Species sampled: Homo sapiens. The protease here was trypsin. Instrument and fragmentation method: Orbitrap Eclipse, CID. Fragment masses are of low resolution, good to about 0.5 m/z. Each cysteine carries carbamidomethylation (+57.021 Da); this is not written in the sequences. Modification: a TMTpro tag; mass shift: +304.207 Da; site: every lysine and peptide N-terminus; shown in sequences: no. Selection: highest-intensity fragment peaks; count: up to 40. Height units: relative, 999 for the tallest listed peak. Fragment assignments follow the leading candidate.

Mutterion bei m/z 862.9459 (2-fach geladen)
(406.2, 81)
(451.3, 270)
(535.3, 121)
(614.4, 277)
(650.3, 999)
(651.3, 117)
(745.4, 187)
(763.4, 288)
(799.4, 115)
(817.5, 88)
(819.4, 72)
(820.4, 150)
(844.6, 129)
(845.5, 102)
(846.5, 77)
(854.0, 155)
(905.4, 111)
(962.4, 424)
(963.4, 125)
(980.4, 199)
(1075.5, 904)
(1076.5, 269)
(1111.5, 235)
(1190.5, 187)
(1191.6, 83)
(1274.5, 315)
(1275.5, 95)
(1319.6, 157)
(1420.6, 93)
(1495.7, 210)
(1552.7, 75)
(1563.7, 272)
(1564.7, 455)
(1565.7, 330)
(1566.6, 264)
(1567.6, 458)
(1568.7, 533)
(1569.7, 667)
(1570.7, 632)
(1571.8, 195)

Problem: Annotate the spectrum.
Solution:
y(1)+ +K 451.3
y(2)+ +Y 614.4
y(3)+ +M 745.4
y(4)+ +C 905.4
y(5)+ +G 962.4
y(6)+ +L 1075.5
y(7)+ +D 1190.5
y(8)+ +E 1319.6
b(1)+ +T 406.2
b(2)+ +E 535.3
b(3)+ +D 650.3
b(4)+ +L 763.4
b(5)+ +G 820.4
b(6)+ +C 980.4
b(7)+ +M 1111.5
b(8)+ +Y 1274.5
parent-H2O++ 854.0
b(3)+ isotope 651.3
y(5)+ isotope 963.4
y(6)+ isotope 1076.5
y(7)+ isotope 1191.6
b(8)+ isotope 1275.5

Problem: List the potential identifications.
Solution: TEDLGCMYK
Probability correct: 0.99

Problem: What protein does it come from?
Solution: Cullin-3 (CUL3, Q13618), residues 293 to 301.

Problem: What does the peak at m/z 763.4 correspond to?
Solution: You are looking at b(4)+ at m/z 763.4, which corresponds to the first 4 residues (TEDL), charge 1+.